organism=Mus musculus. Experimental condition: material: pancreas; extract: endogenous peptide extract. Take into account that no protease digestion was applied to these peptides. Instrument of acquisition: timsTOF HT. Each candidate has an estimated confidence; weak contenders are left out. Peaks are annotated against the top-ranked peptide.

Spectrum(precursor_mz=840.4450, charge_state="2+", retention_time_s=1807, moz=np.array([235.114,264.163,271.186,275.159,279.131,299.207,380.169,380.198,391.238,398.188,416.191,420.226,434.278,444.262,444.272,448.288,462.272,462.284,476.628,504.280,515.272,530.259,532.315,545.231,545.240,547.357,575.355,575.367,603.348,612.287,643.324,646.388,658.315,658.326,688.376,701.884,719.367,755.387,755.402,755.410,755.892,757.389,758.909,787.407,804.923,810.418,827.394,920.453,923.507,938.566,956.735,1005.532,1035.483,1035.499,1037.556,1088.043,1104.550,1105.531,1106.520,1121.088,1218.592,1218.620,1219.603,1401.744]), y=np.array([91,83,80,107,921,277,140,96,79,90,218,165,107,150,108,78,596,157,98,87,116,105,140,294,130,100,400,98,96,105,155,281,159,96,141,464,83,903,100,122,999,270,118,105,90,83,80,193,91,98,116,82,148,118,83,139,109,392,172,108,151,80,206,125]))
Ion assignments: 279.131 = y2 +PY; 416.191 = y3 +H; 545.231 = y4 +E; 658.315 = y5 +L; 757.389 = y6 +V; 920.453 = y7 +Y; 1105.531 = y9 +AN; 1218.620 = y10 +I; 755.387 = y12++ +KY; 804.923 = y13++ +V; 299.207 = b3 +AVK; 462.272 = b4 +Y; 575.355 = b5 +I; 646.388 = b6 +A; 923.507 = b8 +NY; 1401.744 = b12; 444.262 = b4-H2O; 1005.532 = b9-NH3; 434.278 = a4; 547.357 = a5; 755.892 = y12++ isotope
Match: AVKYIANYVLEHPY (0.99)
Modified residues: none
Chemical formula: C81H118N18O21
Calculated monoisotopic mass: 1678.8719 Da
Precursor mass error: +2.1 ppm
Matched intensity: 56%
Bonds covered: 12 of 13
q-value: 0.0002
Protein: Carboxypeptidase B (Cpb1, B2RS76)
Location: 402-415
Order not shown by the fragments: P13-Y14